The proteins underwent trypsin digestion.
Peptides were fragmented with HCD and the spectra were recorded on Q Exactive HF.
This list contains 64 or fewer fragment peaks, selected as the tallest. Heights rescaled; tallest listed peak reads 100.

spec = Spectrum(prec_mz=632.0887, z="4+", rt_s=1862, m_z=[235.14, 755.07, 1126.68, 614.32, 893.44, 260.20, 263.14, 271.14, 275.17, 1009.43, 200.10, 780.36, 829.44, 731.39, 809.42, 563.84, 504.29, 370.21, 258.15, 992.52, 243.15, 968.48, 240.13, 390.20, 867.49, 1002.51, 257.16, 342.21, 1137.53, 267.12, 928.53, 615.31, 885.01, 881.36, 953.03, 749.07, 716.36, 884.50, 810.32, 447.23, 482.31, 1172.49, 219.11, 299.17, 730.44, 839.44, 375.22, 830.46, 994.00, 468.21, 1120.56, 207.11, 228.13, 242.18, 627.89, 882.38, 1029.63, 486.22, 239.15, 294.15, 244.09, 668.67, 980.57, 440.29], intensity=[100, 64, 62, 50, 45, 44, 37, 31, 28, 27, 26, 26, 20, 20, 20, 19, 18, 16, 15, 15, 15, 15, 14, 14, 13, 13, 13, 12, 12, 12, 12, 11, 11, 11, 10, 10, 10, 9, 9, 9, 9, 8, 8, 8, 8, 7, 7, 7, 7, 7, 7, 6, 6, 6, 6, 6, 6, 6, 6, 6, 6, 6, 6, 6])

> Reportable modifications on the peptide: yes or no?
Negative.

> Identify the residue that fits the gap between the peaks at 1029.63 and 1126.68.
gap=97.05; residue=proline (P); residue mass=97.05

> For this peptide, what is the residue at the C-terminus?
That is lysine (K).

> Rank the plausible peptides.
VYAGTEHGQEAQKPTVVNLKDIK - high, 99%

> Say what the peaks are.
m/z 235.14: a2
m/z 242.18: y2-H2O
m/z 260.20: y2
m/z 263.14: b2
m/z 375.22: y3
m/z 563.84: y10++
m/z 627.89: y11++
m/z 730.44: y6
m/z 731.39: y20+++
m/z 755.07: y21+++
m/z 809.42: y22+++
m/z 884.50: y16++
m/z 885.01: y16++ 13C
m/z 953.03: y17++
m/z 1029.63: y9
m/z 1126.68: y10